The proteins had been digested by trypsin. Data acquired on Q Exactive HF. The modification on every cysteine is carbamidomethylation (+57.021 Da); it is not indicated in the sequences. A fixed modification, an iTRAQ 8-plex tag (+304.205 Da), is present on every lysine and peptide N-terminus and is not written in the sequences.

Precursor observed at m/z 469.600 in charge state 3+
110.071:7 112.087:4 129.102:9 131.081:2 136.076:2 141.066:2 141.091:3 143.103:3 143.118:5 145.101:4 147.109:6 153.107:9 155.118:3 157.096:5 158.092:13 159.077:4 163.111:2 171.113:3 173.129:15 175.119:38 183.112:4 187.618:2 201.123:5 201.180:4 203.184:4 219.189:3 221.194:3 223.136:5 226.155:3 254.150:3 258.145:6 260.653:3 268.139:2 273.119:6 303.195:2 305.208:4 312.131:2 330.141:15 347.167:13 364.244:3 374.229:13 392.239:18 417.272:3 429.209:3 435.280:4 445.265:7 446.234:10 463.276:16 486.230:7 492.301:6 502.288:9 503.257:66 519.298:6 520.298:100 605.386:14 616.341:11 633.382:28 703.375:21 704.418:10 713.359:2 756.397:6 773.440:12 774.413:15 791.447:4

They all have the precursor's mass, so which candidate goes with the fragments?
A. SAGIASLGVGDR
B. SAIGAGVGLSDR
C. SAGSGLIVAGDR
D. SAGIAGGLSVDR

Candidate A. Matches among the b and y ions: 13 for A, 7 for B, 5 for C and 8 for D.

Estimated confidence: 0.99
Interpreted peaks:
| m/z | ion |
|---|---|
| 175.119 | y(1) |
| 347.167 | y(3) |
| 446.234 | y(4) |
| 503.257 | y(5) |
| 616.341 | y(6) |
| 703.375 | y(7) |
| 774.413 | y(8) |
| 392.239 | b(1) |
| 463.276 | b(2) |
| 520.298 | b(3) |
| 633.382 | b(4) |
| 704.418 | b(5) |
| 791.447 | b(6) |
| 158.092 | y(1)-NH3 |
| 273.119 | y(2)-NH3 |
| 330.141 | y(3)-NH3 |
| 429.209 | y(4)-NH3 |
| 486.230 | y(5)-NH3 |
| 756.397 | y(8)-H2O |
| 445.265 | b(2)-H2O |
| 502.288 | b(3)-H2O |
| 773.440 | b(6)-H2O |
| 364.244 | a(1) |
| 435.280 | a(2) |
| 492.301 | a(3) |
| 605.386 | a(4) |
| 129.102 | internal GV-CO |
| 131.081 | internal AS-CO |
| 141.066 | internal AS-H2O |
| 143.118 | internal GI-CO |
| 157.096 | internal GV |
| 159.077 | internal AS |
| 171.113 | internal GI |
| 173.129 | internal SL-CO |
| 183.112 | internal SL-H2O |
| 201.123 | internal SL |
| 258.145 | internal SLG |
| 112.087 | immonium R-NH3 |